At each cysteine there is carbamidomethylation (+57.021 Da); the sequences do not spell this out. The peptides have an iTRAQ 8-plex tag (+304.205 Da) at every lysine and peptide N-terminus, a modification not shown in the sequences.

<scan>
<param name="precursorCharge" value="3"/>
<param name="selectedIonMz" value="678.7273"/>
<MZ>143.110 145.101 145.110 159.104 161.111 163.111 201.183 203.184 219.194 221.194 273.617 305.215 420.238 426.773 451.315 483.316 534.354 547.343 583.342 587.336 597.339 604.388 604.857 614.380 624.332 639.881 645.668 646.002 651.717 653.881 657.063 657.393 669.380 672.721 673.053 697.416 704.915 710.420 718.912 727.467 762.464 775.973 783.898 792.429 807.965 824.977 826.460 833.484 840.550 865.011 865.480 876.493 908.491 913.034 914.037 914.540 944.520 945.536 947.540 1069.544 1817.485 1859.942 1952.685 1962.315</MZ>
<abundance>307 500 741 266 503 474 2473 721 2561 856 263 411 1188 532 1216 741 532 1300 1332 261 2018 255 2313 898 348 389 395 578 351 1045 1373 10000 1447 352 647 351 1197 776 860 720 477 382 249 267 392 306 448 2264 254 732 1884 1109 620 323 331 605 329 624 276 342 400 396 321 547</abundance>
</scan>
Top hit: DKLQDEVM[Oxidation]K
Confidence: 0.99
Formula: C67[13C]21H152N21[15N]3O27S
Bonds covered: 8 of 8
Residues the ladder does not order: none
What each peak is: y1 at 451.315 | y3 at 697.416 | y4 at 826.460 | y6 at 1069.544 | y8++ at 807.965 | b1 at 420.238 | b2++ at 426.773 | b3++ at 483.316 | b4++ at 547.343 | b5++ at 604.857 | b6++ at 669.380 | b7++ at 718.912 | b8++ at 792.429 | y2-CH4SO at 534.354 | y4-CH4SO at 762.464 | y8-CH4SO++ at 775.973 | precursor-CH4SO+++ at 657.393 | precursor-H2O+++ at 672.721 | precursor-NH3+++ at 673.053 | tag ion at 305.215

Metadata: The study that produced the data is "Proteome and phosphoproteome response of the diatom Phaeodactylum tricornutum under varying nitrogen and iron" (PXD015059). The biological source of the sample is Phaeodactylum tricornutum. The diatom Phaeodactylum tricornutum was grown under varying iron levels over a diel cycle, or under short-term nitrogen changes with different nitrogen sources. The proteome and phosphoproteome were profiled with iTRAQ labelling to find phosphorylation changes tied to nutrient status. Sample conditions: material: cells; fraction: fraction 3. What were the spectra measured on? LTQ Orbitrap Velos.